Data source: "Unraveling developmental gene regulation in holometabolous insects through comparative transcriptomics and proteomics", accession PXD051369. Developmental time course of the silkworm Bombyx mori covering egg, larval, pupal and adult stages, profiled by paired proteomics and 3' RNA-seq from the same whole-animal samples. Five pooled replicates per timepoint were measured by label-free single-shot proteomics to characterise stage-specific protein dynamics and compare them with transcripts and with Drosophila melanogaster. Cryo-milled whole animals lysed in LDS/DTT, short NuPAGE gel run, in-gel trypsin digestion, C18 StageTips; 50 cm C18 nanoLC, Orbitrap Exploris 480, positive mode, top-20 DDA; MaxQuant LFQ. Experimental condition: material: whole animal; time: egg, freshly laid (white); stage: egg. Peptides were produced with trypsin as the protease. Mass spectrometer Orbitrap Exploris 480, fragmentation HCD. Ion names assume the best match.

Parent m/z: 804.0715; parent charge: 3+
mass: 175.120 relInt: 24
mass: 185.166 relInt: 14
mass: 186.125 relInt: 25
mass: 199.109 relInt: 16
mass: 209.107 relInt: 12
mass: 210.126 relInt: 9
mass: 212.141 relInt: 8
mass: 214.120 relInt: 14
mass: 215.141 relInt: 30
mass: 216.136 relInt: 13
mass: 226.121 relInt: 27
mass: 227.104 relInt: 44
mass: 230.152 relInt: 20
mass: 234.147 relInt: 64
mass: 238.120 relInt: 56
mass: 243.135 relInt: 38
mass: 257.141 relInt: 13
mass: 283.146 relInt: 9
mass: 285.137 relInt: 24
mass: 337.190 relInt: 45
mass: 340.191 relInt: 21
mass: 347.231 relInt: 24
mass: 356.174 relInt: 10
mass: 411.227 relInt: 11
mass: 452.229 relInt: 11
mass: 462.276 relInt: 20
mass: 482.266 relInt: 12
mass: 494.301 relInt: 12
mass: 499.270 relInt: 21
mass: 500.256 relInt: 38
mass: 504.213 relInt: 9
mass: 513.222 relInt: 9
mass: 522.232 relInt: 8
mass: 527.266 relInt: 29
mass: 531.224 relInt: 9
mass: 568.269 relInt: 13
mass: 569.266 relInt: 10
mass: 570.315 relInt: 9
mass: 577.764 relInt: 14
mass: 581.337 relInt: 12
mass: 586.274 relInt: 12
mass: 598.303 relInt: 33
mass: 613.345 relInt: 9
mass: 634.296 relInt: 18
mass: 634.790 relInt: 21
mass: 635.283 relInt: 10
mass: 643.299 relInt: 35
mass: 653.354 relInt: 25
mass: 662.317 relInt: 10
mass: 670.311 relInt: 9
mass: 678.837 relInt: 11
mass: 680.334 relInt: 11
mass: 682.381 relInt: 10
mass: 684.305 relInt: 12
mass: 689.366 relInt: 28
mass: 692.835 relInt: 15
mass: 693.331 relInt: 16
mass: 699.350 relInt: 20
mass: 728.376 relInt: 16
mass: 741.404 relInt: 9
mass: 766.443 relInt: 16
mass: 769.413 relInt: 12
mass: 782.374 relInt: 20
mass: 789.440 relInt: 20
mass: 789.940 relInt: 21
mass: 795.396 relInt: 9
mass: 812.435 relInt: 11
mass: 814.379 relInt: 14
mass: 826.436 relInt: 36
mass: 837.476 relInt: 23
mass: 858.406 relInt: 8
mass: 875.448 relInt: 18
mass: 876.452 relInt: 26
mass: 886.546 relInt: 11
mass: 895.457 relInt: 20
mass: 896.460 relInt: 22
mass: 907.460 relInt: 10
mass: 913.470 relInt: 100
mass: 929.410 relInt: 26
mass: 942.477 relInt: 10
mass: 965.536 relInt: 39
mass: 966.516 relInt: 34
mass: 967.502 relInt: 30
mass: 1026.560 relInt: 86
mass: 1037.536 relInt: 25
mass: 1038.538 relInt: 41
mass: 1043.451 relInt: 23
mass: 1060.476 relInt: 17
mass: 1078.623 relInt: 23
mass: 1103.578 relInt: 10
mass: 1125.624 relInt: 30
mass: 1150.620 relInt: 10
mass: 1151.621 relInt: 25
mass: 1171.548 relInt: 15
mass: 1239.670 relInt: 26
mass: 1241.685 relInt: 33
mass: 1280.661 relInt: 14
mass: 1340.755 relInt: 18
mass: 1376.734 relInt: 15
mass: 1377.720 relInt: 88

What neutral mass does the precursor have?
The m/z less the proton mass (1.00728), all multiplied by 3, is 2409.193 Da.

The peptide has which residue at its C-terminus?
K, that is, lysine.

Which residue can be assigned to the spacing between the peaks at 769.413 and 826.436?
The observed gap, 57.023, agrees with the residue mass of glycine (G), 57.021.

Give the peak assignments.
y2 at 234.147 | y3 at 347.231 | y4 at 494.301 | y5 at 581.337 | y6 at 682.381 | y7 at 769.413 | y8 at 826.436 | y9 at 913.470 | y10 at 1026.560 | y11 at 1125.624 | y12 at 1239.670 | y14++ at 741.404 | y18++ at 942.477 | b2 at 243.135 | b4 at 527.266 | b5 at 598.303 | b6 at 699.350 | b7 at 814.379 | b8 at 929.410 | b9 at 1043.451 | b9++ at 522.232 | b10 at 1171.548 | b10++ at 586.274 | b11++ at 643.299 | b12++ at 692.835 | y2-H2O at 216.136 | y9-H2O at 895.457 | b9-H2O++ at 513.222 | b10-NH3++ at 577.764 | b11-H2O++ at 634.296 | b11-NH3++ at 634.790 | a2 at 215.141 | a4 at 499.270 | FHA internal at 356.174 | b12++ M+1 at 693.331 | y9-H2O M+1 at 896.460

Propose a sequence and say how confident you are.
LEFHATN(+0.98)DNKNVLSGSTSFISK (98%)